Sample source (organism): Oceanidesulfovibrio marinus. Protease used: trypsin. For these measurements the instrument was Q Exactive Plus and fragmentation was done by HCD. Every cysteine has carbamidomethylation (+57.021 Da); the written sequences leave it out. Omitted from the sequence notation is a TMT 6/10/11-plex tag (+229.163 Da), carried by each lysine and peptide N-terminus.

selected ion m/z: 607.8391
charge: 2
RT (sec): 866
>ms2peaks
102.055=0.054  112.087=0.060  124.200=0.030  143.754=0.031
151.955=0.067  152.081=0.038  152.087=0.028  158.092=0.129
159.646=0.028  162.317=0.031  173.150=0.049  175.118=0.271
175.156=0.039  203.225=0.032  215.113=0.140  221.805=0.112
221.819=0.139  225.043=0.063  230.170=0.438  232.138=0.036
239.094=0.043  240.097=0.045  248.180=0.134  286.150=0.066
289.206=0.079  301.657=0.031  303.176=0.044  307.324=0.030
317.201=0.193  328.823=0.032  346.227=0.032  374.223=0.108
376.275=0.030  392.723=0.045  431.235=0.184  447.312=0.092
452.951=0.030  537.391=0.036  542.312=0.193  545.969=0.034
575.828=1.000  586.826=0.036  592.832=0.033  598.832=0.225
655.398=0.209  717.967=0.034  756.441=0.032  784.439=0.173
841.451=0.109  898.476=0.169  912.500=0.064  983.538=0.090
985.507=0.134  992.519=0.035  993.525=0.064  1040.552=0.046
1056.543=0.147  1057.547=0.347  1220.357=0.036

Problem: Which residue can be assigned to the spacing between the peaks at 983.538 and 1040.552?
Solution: The gap equals 57.014 and corresponds to glycine (G), which has a residue mass of 57.021.

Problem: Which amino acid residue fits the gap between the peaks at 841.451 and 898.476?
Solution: Gap 57.025: glycine (G), residue mass 57.021.

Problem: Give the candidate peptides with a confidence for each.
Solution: SGPALEQAGR (99%)

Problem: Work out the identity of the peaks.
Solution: 175.118 y1, 232.138 y2, 303.176 y3, 431.235 y4, 841.451 y8, 898.476 y9, 317.201 b1, 374.223 b2, 542.312 b4, 655.398 b5, 784.439 b6, 912.500 b7, 983.538 b8, 1040.552 b9, 158.092 y1-NH3, 215.113 y2-NH3, 286.150 y3-NH3, 289.206 a1, 346.227 a2, 756.441 a6, 598.832 precursor-H2O 2+, 102.055 imm. E, 112.087 imm. R-NH3, 230.170 tag ion

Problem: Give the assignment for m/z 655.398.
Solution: Identity of m/z 655.398: b5 - the first 5 residues (SGPAL), charge 1+.